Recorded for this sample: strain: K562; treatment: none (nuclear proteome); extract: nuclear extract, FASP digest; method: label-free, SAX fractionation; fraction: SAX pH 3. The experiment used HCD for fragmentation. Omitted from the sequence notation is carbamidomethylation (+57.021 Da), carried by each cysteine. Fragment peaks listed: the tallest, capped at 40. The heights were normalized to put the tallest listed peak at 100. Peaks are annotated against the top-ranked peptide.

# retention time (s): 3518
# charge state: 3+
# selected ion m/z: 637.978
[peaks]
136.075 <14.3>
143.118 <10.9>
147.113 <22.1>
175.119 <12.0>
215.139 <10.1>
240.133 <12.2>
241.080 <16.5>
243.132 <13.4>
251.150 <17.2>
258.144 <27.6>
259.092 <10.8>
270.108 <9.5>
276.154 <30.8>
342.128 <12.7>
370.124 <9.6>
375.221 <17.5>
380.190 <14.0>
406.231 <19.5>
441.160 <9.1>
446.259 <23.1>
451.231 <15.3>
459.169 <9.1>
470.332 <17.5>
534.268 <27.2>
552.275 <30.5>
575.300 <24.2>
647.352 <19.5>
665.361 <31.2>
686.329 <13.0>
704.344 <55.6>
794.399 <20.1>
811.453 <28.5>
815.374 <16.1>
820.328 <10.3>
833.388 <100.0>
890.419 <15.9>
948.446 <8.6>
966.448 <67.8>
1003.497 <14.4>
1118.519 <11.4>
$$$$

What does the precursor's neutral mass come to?
It is 1910.912 Da, since (m/z − 1.00728) × 3 gives that value.

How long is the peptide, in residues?
17 amino acid residues.

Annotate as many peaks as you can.
y1 (147.11), y2 (276.15), y3 (375.22), y4 (446.26), y5 (575.30), y6 (704.34), y7 (833.39), y9 (1003.50), y10 (1118.52), b2 (251.15), b3 (380.19), b4 (451.23), b5 (552.28), b6 (665.36), b7 (794.40), b9 (966.45), y2-H2O (258.14), y6-H2O (686.33), y7-H2O (815.37), b5-H2O (534.27), b6-H2O (647.35), b9-H2O (948.45), internal TL (215.14), internal EE-H2O (241.08), internal LE (243.13), internal EE (259.09), internal EEEA (459.17)

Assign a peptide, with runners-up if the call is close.
IHEATLEDGLEEEAVEK (prob. 99%)

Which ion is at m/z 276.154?
Ion y2 is the peak at m/z 276.154: the last 2 residues (EK), charge 1+.

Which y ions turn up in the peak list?
y1, y2, y3, y4, y5, y6, y7, y9 and y10.

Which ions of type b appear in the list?
b2, b3, b4, b5, b6, b7 and b9.